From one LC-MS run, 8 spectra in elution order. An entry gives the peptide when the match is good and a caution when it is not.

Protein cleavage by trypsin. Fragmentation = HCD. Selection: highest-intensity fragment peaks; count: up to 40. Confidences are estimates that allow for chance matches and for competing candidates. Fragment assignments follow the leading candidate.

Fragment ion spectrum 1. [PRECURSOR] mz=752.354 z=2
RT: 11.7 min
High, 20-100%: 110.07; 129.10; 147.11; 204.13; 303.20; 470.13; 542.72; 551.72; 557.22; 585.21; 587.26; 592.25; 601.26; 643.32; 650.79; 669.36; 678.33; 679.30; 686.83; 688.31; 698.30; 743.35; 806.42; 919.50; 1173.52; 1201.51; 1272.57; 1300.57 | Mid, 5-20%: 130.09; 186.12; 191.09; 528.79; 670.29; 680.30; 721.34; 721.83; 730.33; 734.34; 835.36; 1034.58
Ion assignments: -
Putative peptide: no confident match
Neutral mass: 1502.693 Da

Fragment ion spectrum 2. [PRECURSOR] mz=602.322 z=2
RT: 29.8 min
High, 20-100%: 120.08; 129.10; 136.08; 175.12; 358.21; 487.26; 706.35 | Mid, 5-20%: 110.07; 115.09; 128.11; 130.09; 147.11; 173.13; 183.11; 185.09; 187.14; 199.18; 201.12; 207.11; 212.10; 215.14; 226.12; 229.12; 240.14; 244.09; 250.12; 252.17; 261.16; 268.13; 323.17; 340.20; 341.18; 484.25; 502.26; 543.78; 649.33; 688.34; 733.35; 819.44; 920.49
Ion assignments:
mz,ion
147.11,y(1) +K
261.16,y(2) +N
358.21,y(3) +P
502.26,y(5) +GS
649.33,y(6) +F
706.35,y(7) +G
819.44,y(8) +I
920.49,y(9) +T
201.12,b(2) +VT
129.10,y(1)-18
130.09,y(1)-17
340.20,y(3)-18
341.18,y(3)-17
484.25,y(5)-18
688.34,y(7)-18
543.78,y(11)-18^2
183.11,b(2)-18
173.13,a(2)
185.09,internal TT[Dehydrated]
187.14,internal TI-28
212.10,internal PN
215.14,internal TI
120.08,imm(F)
Putative peptide: VTT[Dehydrated]TIGFGSPNK
Probability correct: 80%
Close rivals: VT[Dehydrated]TTIGFGSPNK (5%)
Positional isomers that this scan does not fully resolve.
Neutral mass: 1202.629 Da

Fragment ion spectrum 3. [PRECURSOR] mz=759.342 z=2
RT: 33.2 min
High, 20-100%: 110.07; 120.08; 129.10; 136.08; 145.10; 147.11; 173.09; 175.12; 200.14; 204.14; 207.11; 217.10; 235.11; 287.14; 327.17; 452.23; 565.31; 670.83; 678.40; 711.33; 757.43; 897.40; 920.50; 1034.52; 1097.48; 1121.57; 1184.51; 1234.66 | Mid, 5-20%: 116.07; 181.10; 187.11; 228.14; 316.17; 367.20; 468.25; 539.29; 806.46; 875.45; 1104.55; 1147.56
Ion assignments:
mz,ion
147.11,y(1) +K
204.14,y(2) +G
367.20,y(3) +Y
468.25,y(4) +T
539.29,y(5) +A
711.33,y(7) +GD
897.40,y(9) +GE
1097.48,y(11) +GE[Methyl]
1184.51,y(12) +S
235.11,b(2) +FS
129.10,y(1)-18
187.11,y(2)-17
217.10,b(2)-18
316.17,b(3)-18
207.11,a(2)
120.08,imm(F)
136.08,imm(Y)
Putative peptide: FSVSGE[Methyl]GEGDATYGK
Probability correct: 85%
Mods: methylation on E6 | Calculated monoisotopic mass: 1516.6682 Da | Backbone bonds with an ion: 10 of 14 | Neutral mass: 1516.669 Da | Residues the ladder does not order: F1-S2, G5-E6, G7-E8, G9-D10

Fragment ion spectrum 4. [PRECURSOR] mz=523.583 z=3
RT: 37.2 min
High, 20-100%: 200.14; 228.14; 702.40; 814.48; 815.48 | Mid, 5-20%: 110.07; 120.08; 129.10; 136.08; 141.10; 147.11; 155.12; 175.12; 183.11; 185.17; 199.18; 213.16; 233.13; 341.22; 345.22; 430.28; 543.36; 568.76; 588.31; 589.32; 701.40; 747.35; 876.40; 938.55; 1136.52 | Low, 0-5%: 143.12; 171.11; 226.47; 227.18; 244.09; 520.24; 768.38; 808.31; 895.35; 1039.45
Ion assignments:
mz,ion
175.12,y(1) +R
430.28,y(4) +GVV
543.36,y(5) +I
808.31,b(6)
895.35,b(7) +S
136.08,imm(Y)
Putative peptide: RDEEYDSMIGVVR
Probability correct: 85%
Mods: none | Calculated monoisotopic mass: 1567.7301 Da | Backbone bonds with an ion: 5 of 12 | Neutral mass: 1567.727 Da | Residues the ladder does not order: R1-D6, G10-V12

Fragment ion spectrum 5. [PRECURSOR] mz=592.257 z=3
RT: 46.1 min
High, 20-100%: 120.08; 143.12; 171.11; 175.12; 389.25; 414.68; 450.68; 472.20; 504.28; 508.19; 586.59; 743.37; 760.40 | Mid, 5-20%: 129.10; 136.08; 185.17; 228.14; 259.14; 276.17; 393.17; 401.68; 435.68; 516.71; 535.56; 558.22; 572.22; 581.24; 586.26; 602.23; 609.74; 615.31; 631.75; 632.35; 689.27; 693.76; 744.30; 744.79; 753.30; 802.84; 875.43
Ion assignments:
mz,ion
175.12,y(1) +R
276.17,y(2) +T
389.25,y(3) +I
504.28,y(4) +D
760.40,y(6) +QQ
875.43,y(7) +D
558.22,y(9)^2 +SD[Cation:Ca]
631.75,y(10)^2 +F
689.27,y(11)^2 +D
753.30,y(12)^2 +Q
802.84,y(13)^2 +V
535.56,y(13)^3
171.11,b(2) +GL
259.14,y(2)-17
615.31,y(5)-17
743.37,y(6)-17
744.30,y(12)-18^2
744.79,y(12)-17^2
143.12,a(2)
586.26,precursor-18^3
586.59,precursor-17^3
228.14,internal VQ
120.08,imm(F)
Putative peptide: GLVQDFSDDQQDITR and a calcium ion in place of two protons (+37.947 Da), position not fixed by the fragments
Probability correct: 90%
Neutral mass: 1773.749 Da

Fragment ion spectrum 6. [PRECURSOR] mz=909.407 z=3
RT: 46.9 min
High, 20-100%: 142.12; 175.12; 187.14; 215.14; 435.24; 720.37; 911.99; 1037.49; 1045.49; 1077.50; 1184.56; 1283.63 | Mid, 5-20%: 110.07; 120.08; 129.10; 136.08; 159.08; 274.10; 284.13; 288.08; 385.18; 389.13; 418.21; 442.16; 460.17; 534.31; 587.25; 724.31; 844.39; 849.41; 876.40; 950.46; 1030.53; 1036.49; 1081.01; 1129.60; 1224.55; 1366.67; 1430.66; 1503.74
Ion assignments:
mz,ion
175.12,y(1) +R
435.24,y(3) +PY
534.31,y(4) +V
720.37,y(6) +GE
849.41,y(7) +E
950.46,y(8) +T
1037.49,y(9) +S
1184.56,y(10) +F
1283.63,y(11) +V
1430.66,y(12) +M[Oxidation]
1077.50,y(18)^2
215.14,b(2) +IT
418.21,y(3)-17
1366.67,y(12)-64
1503.74,y(13)-64
1045.49,y(18)-64^2
187.14,a(2)
159.08,internal TG
274.10,internal TGD
288.08,internal GDD
389.13,internal TGDD
587.25,internal P[Oxidation]GETW
724.31,internal P[Oxidation]GETWH
110.07,imm(H)
120.08,imm(F)
136.08,imm(Y)
Putative peptide: ITGDDAP[Oxidation]GETWHM[Oxidation]VFSTEGEVPYR
Probability correct: 50%
Close rivals: ITGDDAPGETW[Oxidation]HM[Oxidation]VFSTEGEVPYR (20%)
Positional isomers that this scan does not fully resolve.
Neutral mass: 2725.199 Da

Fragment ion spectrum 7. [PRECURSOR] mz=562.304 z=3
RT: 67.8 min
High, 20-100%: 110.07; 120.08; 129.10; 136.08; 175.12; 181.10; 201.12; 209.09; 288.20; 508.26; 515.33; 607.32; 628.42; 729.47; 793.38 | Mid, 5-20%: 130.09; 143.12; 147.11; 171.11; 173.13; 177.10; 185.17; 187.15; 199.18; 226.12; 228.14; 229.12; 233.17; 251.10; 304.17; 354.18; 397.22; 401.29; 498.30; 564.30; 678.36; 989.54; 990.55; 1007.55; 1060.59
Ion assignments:
mz,ion
175.12,y(1) +R
288.20,y(2) +L
401.29,y(3) +L
515.33,y(4) +N
628.42,y(5) +L
729.47,y(6) +T
1007.55,y(8) +DY
508.26,b(5)
607.32,b(6) +V
678.36,b(7) +A
793.38,b(8) +D
498.30,y(4)-17
989.54,y(8)-18
990.55,y(8)-17
1060.59,y(9)-18
143.12,internal VA-28
171.11,internal VA
181.10,internal T[Dehydrated]P
226.12,internal PQ
228.14,internal QV
354.18,internal PQQ
136.08,imm(Y)
Putative peptide: AT[Dehydrated]PQQVADYTLNLLR
Probability correct: 80%
Neutral mass: 1683.890 Da

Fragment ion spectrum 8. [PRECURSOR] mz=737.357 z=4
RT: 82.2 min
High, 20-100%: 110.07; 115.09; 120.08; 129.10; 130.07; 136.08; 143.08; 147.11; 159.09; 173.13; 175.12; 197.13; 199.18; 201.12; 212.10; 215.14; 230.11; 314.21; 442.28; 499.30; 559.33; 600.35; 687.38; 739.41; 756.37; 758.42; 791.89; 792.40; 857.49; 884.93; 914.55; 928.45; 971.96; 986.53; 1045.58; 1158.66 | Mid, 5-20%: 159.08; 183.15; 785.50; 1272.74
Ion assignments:
mz,ion
175.12,y(1) +R
442.28,y(4) +PGI
499.30,y(5) +G
600.35,y(6) +T
687.38,y(7) +S
758.42,y(8) +A
857.49,y(9) +V
986.53,y(10) +E
756.37,y(15)^2
791.89,y(16)^2 +A
884.93,y(17)^2 +W
928.45,y(18)^2 +S
971.96,y(19)^2 +S
143.08,b(2) +AA
230.11,b(3) +S
212.10,b(3)-18
115.09,a(2)
159.08,internal AS
173.13,internal LS-28
197.13,internal TI-18
201.12,internal LS
215.14,internal TI
159.09,imm(W)
792.40,y(16)^2+i
Putative peptide: AASAAGTIM[Oxidation]TLSSWATSSVEEVASTGPGIR with a sodium ion in place of a proton (+21.982 Da) (unlocalised)
Probability correct: 90%
Neutral mass: 2945.399 Da